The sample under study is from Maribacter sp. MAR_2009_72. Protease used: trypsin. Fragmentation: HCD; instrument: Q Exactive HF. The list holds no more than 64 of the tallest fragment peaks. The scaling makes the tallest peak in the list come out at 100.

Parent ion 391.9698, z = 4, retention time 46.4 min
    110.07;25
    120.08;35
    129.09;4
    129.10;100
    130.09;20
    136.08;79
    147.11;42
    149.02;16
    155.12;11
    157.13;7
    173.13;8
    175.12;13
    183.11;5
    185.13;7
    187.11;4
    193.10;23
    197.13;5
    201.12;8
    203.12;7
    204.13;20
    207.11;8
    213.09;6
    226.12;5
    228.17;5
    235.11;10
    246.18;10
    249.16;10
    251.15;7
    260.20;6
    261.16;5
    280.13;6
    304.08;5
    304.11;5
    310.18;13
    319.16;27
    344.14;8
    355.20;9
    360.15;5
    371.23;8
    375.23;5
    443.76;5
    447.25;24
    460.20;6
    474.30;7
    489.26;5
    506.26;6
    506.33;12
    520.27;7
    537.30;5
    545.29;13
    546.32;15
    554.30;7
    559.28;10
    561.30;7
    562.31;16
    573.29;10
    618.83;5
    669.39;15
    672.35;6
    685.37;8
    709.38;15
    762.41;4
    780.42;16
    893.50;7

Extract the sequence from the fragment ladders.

The precursor m/z of 391.9698 at charge 4+ translates to a neutral mass of 1563.850 Da.

y series, C-terminal residue first, counted from water plus a proton (19.018):
y1 147.11: +128.09 = K
y2 204.13: +57.02 = G
y3 319.16: +115.03 = tentatively D
y4 447.25: +128.09 = K
y5 546.32: +99.07 = V
y6 709.38: +163.06 = Y
y7 780.42: +71.04 = A
y8 893.50: +113.08 = L/I
Remainder from the last y ion to MH+: 671.36 = residues not identified by this step

From a start of one proton (1.007), the b ions read from the N-terminal end:
b2 201.12: +200.11 = a gap that could be L/I + S, or T + V
b(n) 559.28: +358.16 = residues not identified by this step
b(n) 672.35: +113.07 = L/I

So far the sequence reads <gap 200.11><gap 358.16>LLAYVK<gap 115.03>GK, with masses in place of the unread parts. Read L as L or I.

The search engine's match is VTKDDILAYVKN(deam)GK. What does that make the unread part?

The gap of 200.11 is VT, calculated 200.116.
The gap of 358.16 is KDD, calculated 358.149.
The gap of 115.03 is N(deam), calculated 115.027.
Its calculated mass is 1563.851 Da, and the precursor gives 1563.850.

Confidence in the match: 99%
Assignments: y1-H2O = 129.10 | y1-NH3 = 130.09 | Y immonium = 136.08 | y1 = 147.11 | a2 = 173.13 | b2-H2O = 183.11 | y2-NH3 = 187.11 | b2 = 201.12 | y2 = 204.13 | y3 = 319.16 | int DDI = 344.14 | y6 2+ = 355.20 | y4 = 447.25 | int TKDD = 460.20 | y13 3+ = 489.26 | int YVKN(deam) = 506.26 | y5 = 546.32 | b5 = 559.28 | y11 2+ = 618.83 | b6 = 672.35 | y6 = 709.38 | y7 = 780.42 | y8 = 893.50